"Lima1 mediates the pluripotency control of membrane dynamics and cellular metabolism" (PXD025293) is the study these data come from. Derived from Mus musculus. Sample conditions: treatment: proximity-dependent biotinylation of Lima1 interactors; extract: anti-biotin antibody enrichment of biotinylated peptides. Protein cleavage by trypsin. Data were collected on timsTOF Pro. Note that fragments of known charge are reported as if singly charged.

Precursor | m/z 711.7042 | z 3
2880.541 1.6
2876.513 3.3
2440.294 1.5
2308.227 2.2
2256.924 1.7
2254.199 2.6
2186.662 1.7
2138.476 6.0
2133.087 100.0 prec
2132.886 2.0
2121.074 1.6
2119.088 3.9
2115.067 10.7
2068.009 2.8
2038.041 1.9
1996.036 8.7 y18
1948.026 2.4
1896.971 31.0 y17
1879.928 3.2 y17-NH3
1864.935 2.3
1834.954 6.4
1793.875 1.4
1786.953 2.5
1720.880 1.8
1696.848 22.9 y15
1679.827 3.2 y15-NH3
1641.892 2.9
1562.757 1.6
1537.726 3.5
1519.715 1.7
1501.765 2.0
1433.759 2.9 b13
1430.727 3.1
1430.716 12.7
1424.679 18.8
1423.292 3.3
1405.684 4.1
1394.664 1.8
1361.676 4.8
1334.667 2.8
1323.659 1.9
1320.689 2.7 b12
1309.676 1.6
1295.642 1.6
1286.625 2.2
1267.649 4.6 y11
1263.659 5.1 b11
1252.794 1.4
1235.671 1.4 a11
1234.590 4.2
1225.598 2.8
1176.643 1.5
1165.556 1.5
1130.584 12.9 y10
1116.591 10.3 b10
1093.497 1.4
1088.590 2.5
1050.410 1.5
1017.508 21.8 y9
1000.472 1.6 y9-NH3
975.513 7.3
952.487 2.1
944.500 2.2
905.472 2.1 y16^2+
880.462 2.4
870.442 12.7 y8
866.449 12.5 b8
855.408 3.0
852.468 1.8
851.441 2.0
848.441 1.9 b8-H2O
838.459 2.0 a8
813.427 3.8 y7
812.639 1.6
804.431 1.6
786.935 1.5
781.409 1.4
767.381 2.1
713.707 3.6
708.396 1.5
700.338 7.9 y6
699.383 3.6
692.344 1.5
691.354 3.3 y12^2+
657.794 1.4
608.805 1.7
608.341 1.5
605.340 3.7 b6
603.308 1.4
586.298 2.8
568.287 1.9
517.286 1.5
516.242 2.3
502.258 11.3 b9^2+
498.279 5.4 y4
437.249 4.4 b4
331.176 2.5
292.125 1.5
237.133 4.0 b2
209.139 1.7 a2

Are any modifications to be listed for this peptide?
No modification to report.

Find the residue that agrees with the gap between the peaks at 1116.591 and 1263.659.
The residue matching the gap of 147.068 is phenylalanine (F), residue mass 147.068.

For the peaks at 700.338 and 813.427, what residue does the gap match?
The step is 113.089; leucine or isoleucine (L/I) has residue mass 113.084 and matches it.

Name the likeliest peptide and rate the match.
- HVSLPAFNHLFGLSDSVHR | 0.99